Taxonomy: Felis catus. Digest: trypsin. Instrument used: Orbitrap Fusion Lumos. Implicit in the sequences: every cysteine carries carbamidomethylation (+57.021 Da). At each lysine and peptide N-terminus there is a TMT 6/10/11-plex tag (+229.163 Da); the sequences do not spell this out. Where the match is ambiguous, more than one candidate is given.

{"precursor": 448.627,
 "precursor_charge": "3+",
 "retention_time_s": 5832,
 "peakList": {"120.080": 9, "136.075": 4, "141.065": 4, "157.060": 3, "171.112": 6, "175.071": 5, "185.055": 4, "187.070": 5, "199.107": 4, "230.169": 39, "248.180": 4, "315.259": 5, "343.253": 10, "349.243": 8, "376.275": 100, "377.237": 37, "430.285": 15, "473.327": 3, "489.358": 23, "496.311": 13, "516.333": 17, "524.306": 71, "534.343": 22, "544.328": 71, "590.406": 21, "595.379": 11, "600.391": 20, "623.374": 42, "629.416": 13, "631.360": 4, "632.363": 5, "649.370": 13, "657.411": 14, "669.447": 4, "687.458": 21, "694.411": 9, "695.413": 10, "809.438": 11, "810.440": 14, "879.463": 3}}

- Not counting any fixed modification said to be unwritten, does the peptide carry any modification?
  No, there is none to report.

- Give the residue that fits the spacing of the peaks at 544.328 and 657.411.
  The residue mass of leucine or isoleucine (L/I) is 113.084, which matches the gap of 113.083.

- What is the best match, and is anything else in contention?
    ISNIPTIK | 0.99

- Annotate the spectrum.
  - y1, 376.275
- y2, 489.358
- y3, 590.406
- y4, 687.458
- b1, 343.253
- b2, 430.285
- b3, 544.328
- b4, 657.411
- y4-H2O, 669.447
- a1, 315.259
- a3, 516.333
- a4, 629.416
- internal PT-CO, 171.112
- internal PT, 199.107
- whole tag, 230.169